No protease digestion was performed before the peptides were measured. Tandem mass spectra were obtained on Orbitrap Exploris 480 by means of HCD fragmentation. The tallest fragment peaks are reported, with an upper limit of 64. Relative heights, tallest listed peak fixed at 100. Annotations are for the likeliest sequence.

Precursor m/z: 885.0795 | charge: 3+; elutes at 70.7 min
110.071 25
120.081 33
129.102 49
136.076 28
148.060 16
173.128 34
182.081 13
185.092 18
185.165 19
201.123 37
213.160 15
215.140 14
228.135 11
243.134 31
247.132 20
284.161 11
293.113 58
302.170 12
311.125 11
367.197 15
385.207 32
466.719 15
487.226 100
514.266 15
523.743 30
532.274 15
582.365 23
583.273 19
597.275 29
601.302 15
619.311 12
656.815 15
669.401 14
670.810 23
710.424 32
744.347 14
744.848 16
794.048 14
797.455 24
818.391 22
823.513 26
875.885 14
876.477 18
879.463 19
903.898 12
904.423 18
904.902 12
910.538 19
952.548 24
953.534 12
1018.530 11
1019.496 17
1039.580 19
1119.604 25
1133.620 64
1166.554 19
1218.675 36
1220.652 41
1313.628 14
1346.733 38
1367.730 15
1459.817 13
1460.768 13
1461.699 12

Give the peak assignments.
mz,ion
148.060,y(1) +E
247.132,y(2) +V
1019.496,y(10)
1166.554,y(11) +F
1313.628,y(12) +F
487.226,b(4)
818.391,b(7) +PPH
466.719,b(8)^2 +N
523.743,b(9)^2 +N
597.275,b(10)^2 +F
670.810,b(11)^2 +F
744.347,b(12)^2 +F
903.898,b(15)^2 +FDG
110.071,imm(H)
120.081,imm(F)
744.848,b(12)^2 isotope

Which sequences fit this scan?
SQRDPPHNNFFFFDGMKGNGIVE [high, 99%]

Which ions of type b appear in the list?
b4, b7, b8, b9, b10, b11, b12 and b15.